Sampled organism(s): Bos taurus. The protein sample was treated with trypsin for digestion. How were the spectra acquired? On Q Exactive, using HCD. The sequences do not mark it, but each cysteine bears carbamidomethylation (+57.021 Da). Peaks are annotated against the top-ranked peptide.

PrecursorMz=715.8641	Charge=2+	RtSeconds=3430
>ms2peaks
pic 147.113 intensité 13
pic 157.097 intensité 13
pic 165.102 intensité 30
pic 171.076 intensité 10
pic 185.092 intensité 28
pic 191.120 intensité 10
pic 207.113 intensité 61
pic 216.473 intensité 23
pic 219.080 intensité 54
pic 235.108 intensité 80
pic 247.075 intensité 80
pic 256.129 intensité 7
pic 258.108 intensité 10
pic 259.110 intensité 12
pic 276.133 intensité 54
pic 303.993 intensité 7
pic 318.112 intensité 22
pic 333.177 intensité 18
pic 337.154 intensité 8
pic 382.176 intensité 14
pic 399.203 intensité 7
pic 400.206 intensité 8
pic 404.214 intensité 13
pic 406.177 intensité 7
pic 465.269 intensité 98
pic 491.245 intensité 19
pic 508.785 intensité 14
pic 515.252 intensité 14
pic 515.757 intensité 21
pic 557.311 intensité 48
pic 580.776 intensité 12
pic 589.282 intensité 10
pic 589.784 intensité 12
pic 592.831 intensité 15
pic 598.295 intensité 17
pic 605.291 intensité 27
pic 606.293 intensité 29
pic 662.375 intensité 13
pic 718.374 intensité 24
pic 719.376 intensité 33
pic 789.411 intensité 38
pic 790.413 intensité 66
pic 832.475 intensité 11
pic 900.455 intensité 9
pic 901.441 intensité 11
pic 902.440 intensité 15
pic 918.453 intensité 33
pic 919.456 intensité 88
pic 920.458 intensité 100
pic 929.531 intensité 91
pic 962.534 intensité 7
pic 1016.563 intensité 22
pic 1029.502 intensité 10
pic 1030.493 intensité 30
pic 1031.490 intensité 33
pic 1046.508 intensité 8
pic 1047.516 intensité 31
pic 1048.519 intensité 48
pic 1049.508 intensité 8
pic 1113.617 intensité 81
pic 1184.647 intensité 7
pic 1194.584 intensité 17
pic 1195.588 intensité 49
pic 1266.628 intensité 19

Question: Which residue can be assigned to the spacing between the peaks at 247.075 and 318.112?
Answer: A gap of 71.037 fits alanine (A), residue mass 71.037.

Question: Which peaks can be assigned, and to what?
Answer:
147.113 → y1 +K
662.375 → y6
832.475 → y8 +GI
929.531 → y9 +P
465.269 → y9++
1016.563 → y10 +S
508.785 → y10++
1113.617 → y11 +P
557.311 → y11++
1184.647 → y12 +A
592.831 → y12++
247.075 → b2 +DM
318.112 → b3 +A
219.080 → a2
256.129 → APS internal

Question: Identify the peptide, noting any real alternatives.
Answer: DMAPSPGIETTLAK (prob. 99%)
Probably co-isolated: YAFQEALNSAGEK [z=2] - b2 235.108, y3 333.177, b3 382.176, y4 404.214, y5 491.245, y6 605.291, y7 718.374, y8 789.411, y9 918.453, y10 1046.508